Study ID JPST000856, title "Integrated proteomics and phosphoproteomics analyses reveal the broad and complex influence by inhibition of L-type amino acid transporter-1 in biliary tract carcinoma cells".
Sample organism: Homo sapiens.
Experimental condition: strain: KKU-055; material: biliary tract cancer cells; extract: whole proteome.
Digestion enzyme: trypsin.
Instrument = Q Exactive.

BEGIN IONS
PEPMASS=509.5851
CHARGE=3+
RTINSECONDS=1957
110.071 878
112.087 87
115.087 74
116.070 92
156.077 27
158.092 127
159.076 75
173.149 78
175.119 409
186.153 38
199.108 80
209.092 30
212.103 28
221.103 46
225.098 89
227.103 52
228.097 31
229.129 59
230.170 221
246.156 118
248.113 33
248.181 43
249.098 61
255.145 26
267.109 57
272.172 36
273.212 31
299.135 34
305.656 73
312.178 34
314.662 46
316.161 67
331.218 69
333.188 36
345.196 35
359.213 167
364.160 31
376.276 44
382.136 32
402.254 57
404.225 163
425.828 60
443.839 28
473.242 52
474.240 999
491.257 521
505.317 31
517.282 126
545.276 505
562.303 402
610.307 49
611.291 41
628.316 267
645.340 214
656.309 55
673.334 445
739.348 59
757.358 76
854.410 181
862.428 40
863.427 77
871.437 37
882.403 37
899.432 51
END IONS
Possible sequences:
- (+229.16)-EDAQPEHSASAR, 0.99
Elemental formula: C59[13C]4H100N19[15N]O24
Error: +0.7 ppm
Explained intensity: 82%
Cleavages seen: 11 of 11
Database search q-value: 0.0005
Protein: Transcription factor IIIB 90 kDa subunit (BRF1, Q92994)
Protein positions: 557-568
Peak labels:
* 110.071 = imm H
* 112.087 = imm R-NH3
* 158.092 = y1-NH3
* 159.076 = internal SA
* 175.119 = y1
* 199.108 = internal PE-CO
* 209.092 = internal PE-H2O
* 225.098 = internal HS
* 227.103 = internal PE
* 229.129 = y2-NH3
* 230.170 = intact tag
* 246.156 = y2
* 249.098 = internal EH-H2O
* 267.109 = internal EH
* 305.656 = y6-H2O 2+
* 314.662 = y6 2+
* 316.161 = y3-NH3
* 331.218 = a1
* 333.188 = y3
* 359.213 = b1
* 364.160 = internal PEH
* 404.225 = y4
* 473.242 = y5-H2O
* 474.240 = b2
* 491.257 = y5
* 517.282 = a3
* 545.276 = b3
* 610.307 = y6-H2O
* 611.291 = y6-NH3
* 628.316 = y6
* 645.340 = a4
* 656.309 = b4-NH3
* 673.334 = b4
* 739.348 = y7-H2O
* 757.358 = y7
* 854.410 = y8
* 871.437 = a6
* 882.403 = b6-NH3
* 899.432 = b6